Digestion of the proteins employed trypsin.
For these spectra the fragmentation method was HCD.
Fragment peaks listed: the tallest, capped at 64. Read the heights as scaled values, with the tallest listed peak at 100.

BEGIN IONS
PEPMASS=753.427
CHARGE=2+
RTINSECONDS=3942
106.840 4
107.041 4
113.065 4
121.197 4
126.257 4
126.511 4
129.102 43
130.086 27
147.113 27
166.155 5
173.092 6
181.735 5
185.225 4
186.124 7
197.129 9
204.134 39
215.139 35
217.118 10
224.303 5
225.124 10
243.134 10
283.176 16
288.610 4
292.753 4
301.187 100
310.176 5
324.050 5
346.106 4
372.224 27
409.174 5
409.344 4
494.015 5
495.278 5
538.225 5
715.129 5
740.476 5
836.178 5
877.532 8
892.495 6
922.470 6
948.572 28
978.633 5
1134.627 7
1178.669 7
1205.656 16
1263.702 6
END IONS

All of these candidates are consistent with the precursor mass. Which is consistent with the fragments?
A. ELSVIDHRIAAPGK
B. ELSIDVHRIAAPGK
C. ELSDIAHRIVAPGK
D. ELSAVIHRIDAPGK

Candidate C.

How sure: 99%
Explained peaks: 129.102 [y1-H2O], 130.086 [y1-NH3], 147.113 [y1], 186.124 [y2-H2O], 204.134 [y2], 215.139 [a2], 225.124 [b2-H2O], 243.134 [b2], 283.176 [y3-H2O], 301.187 [y3], 372.224 [y4], 740.476 [y7], 877.532 [y8], 922.470 [b8], 948.572 [y9], 1134.627 [b10], 1205.656 [b11], 1263.702 [y12]